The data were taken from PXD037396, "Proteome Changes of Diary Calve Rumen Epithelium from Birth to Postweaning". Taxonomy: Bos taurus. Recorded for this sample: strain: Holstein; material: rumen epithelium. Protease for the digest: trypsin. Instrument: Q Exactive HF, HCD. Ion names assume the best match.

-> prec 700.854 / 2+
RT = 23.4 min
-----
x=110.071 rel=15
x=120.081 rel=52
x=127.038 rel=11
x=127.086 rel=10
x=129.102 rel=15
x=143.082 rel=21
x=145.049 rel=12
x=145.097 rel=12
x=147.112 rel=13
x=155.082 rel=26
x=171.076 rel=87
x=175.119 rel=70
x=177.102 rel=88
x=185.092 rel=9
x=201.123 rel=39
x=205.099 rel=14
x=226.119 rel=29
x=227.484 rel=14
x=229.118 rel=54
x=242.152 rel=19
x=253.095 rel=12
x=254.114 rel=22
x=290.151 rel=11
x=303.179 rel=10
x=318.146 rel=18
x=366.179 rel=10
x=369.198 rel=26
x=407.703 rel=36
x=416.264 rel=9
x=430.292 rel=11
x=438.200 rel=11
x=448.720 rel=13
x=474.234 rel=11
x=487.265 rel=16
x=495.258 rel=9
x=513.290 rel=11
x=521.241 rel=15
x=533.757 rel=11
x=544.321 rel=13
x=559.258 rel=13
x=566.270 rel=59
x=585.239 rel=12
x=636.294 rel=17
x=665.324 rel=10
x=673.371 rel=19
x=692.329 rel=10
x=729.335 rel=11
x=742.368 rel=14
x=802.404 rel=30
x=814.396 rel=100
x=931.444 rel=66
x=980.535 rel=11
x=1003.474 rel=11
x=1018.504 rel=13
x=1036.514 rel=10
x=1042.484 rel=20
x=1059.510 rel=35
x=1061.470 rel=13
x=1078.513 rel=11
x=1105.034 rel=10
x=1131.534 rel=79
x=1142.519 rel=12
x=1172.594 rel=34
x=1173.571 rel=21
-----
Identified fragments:
mz,ion
175.119,y1 +R
303.179,y2 +Q
416.264,y3 +L
544.321,y4 +Q
673.371,y5 +E
802.404,y6 +E
931.444,y7 +E
1059.510,y8 +Q
1172.594,y9 +L
229.118,b2 +VE
1042.484,y8-NH3
521.241,y8-H2O++
201.123,a2
692.329,p-NH3++
Peptide: VELQEEEQLQR
Confidence: 0.99
Could also be: none found
PTMs: none | Elemental formula: C58H97N17O23 | Matched intensity: 28% | Protein: Trichohyalin (TCHH, A0A3Q1LZM5) | Neutral mass: 1399.693 Da | Order not fixed by the main ion series: V1-E2